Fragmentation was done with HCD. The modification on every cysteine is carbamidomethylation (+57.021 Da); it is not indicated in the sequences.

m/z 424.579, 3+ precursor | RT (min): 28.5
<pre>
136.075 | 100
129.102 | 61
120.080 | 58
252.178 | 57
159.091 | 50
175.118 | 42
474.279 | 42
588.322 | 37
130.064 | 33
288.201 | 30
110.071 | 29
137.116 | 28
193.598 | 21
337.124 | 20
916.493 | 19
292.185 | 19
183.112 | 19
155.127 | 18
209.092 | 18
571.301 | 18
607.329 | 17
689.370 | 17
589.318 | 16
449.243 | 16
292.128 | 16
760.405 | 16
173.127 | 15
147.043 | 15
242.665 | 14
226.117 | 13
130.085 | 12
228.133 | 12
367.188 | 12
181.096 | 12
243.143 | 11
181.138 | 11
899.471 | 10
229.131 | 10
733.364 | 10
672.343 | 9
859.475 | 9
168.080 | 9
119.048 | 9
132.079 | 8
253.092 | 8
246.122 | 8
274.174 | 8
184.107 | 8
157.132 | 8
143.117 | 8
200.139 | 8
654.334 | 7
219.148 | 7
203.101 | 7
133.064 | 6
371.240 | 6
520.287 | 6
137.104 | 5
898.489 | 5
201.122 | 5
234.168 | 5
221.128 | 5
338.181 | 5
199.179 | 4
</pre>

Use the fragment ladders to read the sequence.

Precursor m/z = 424.579, charge = 3+, neutral mass = 1270.715 Da.

y ladder, starting at 19.018 for water plus a proton, read from the C-terminus:
y1 175.118: +156.100 = R
y2 288.201: +113.083 = L/I
y3 474.279: +186.078 = W
y4 588.322: +114.043 = N
y5 689.370: +101.048 = T
y6 760.405: +71.035 = A
y7 859.475: +99.070 = V
y8 916.493: +57.018 = G
From the last y ion to the whole peptide (MH+): 355.23 = a gap that this step does not resolve

Sequence with mass gaps: [355.23]GVATNWLR. Any L could be I.

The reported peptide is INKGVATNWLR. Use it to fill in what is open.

355.23 = INK (calculated 355.222)
Total: 1270.715 Da calculated, 1270.715 Da from the precursor.

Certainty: confident, 99%
Identified fragments: 159.091 immonium W | 175.118 y1 | 200.139 a2 | 228.133 b2 | 229.131 y3-NH3++ | 288.201 y2 | 474.279 y3 | 571.301 y4-NH3 | 588.322 y4 | 672.343 y5-NH3 | 689.370 y5 | 760.405 y6 | 859.475 y7 | 898.489 y8-H2O | 899.471 y8-NH3 | 916.493 y8